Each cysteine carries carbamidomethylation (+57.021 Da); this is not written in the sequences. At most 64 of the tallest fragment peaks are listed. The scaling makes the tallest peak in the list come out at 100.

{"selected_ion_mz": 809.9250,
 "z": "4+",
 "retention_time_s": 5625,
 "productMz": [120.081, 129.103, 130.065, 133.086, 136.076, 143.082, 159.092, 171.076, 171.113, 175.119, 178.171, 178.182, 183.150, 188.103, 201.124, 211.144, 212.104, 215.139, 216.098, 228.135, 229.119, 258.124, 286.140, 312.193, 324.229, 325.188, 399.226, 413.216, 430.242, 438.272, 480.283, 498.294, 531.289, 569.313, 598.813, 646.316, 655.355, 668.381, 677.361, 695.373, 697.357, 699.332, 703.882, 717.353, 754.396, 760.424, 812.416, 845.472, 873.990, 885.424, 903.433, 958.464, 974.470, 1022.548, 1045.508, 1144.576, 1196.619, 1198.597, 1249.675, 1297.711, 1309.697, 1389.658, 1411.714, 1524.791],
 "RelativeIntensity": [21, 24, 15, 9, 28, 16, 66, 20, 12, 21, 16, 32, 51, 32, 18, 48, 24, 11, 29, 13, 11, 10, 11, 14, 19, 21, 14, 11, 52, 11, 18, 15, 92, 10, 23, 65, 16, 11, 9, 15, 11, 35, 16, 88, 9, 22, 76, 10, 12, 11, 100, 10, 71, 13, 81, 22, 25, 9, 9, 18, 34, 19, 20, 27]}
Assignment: NTPITSVPKTEGADIPIIGGMVAAWADTPSAR (strong)
Error: +5.0 ppm
Matched intensity: 66%
Measured neutral mass: 3235.671 Da
Peak assignments: 143.082 AA internal, 159.092 W immonium, 171.113 IG internal, 175.119 y1, 183.150 PI-CO internal, 188.103 a2, 201.124 DI-CO internal, 211.144 PI internal, 215.139 IT internal, 216.098 b2, 228.135 IGG internal, 229.119 DI internal, 258.124 AW internal, 286.140 TPS internal, 312.193 TPI internal, 324.229 IPI internal, 399.226 PITS internal, 413.216 y4-NH3, 430.242 y4, 438.272 PIIGG internal, 498.294 PITSV internal, 531.289 y5, 569.313 PIIGGM internal, 646.316 y6, 695.373 b7-H2O, 697.357 b14-H2O++, 717.353 y7, 885.424 y8-H2O, 903.433 y8, 974.470 y9, 1022.548 b10-NH3, 1045.508 y10, 1144.576 y11, 1389.658 y14, 1411.714 b14, 1524.791 b15

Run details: Protease used: trypsin. The instrument in this experiment was Orbitrap Fusion Lumos; ions were fragmented by HCD.